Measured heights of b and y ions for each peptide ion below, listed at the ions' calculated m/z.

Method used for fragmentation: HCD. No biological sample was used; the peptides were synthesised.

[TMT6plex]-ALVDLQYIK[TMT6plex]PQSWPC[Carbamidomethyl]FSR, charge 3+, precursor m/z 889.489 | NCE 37
175.119 20 y1+
262.151 6 y2+
301.207 51 b1+
409.219 6 y3+
414.291 52 b2+
513.360 31 b3+
569.250 4 y4+
582.766 1 y9++
628.387 100 b4+
666.303 39 y5+
741.471 28 b5+
751.971 75 b9++
761.395 22 y10++
817.937 9 y11++
852.382 9 y6+
864.527 10 b11++
869.529 47 b6+
899.469 10 y12++
908.043 10 b12++
939.414 14 y7+
963.498 3 y13++
1001.082 4 b13++
1020.040 19 y14++
1032.593 24 b7+
1067.473 3 y8+
1077.554 7 y15++
1127.088 7 y16++
1145.677 12 b8+
1164.526 80 y9+
1183.630 5 y17++
1246.674 4 b17++
1521.783 6 y10+
1634.867 3 y11+

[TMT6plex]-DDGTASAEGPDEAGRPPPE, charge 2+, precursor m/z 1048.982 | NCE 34
245.113 19 y2+
342.166 48 y3+
345.197 39 b1+
439.219 96 y4+
460.224 100 b2+
517.246 12 b3+
595.320 5 y5+
618.293 24 b4+
652.341 8 y6+
689.330 24 b5+
723.378 25 y7+
776.362 22 b6+
829.876 60 b15++
847.399 17 b7+
852.421 44 y8+
878.403 5 b16++
926.929 2 b17++
967.448 2 y9+
975.456 4 b18++
976.442 37 b8+
1033.464 12 b9+
1064.501 8 y10+
1121.522 33 y11+
1245.543 16 b11+
1250.565 6 y12+
1321.602 7 y13+
1374.586 5 b12+
1408.634 9 y14+
1445.623 3 b13+
1479.671 6 y15+
1502.644 3 b14+
1580.719 2 y16+
1637.740 16 y17+
1658.745 5 b15+
1752.767 4 y18+

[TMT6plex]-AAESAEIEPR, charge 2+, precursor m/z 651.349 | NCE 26
175.119 3 y1+
272.172 100 y2+
301.207 8 b1+
372.244 4 b2+
401.214 2 y3+
501.287 9 b3+
514.298 19 y4+
588.319 2 b4+
643.341 2 y5+
659.356 3 b5+
714.378 1 y6+
788.399 25 b6+
801.410 8 y7+
901.483 8 b7+
930.453 3 y8+
1001.490 7 y9+
1030.525 77 b8+
1127.578 1 b9+

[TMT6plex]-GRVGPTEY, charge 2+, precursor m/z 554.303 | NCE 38
182.081 55 y1+
300.195 16 b4++
311.124 14 y2+
348.721 9 b5++
399.245 22 b6++
443.293 12 b2+
463.766 100 b7++
509.224 17 y4+

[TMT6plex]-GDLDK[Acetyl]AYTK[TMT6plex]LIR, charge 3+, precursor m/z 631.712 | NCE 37
175.119 73 y1+
287.192 6 b1+
288.203 5 y2+
400.721 21 b5++
401.287 7 y3+
402.219 36 b2+
430.300 6 y5++
436.240 5 b6++
511.832 7 y6++
515.303 7 b3+
547.350 6 y7++
630.330 100 b4+
689.916 6 y9++
746.458 36 y10++
758.545 8 y4+
800.435 21 b5+
803.466 35 b10++
803.972 32 y11++
860.008 25 b11++
871.472 29 b6+
1022.656 11 y6+
1093.693 11 y7+

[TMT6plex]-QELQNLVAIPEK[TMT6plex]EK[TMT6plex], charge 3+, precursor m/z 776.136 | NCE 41
358.229 26 b1+
376.276 21 y1+
431.792 6 y3++
487.271 66 b2+
496.313 2 y4++
505.318 14 y2+
544.839 42 y5++
600.355 49 b3+
636.900 3 y7++
686.434 2 y8++
728.414 54 b4+
842.457 100 b5+
862.576 12 y3+
911.546 2 b12++
955.541 42 b6+
991.619 6 y4+
1054.609 20 b7+
1088.672 64 y5+
1125.646 18 b8+
1201.756 6 y6+
1238.731 4 b9+
1272.793 8 y7+
1371.861 3 y8+

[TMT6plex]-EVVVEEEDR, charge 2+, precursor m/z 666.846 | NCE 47
175.119 100 y1+
290.146 34 y2+
359.213 63 b1+
419.188 10 y3+
458.281 42 b2+
548.231 8 y4+
557.350 33 b3+
656.418 11 b4+
677.274 2 y5+
776.342 3 y6+
785.461 6 b5+
875.411 3 y7+
914.503 1 b6+
974.479 3 y8+

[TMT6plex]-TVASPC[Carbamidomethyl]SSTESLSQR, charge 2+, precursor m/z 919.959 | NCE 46
175.119 46 y1+
303.178 8 y2+
331.218 100 b1+
390.210 9 y3+
430.286 60 b2+
501.323 53 b3+
503.294 6 y4+
588.355 55 b4+
590.326 20 y5+
719.368 4 y6+
820.416 3 y7+
845.439 5 b6+
907.448 3 y8+
932.471 4 b7+
994.480 5 y9+
1019.503 2 b8+
1154.511 2 y10+
1251.563 5 y11+
1338.595 2 y12+
1409.633 2 y13+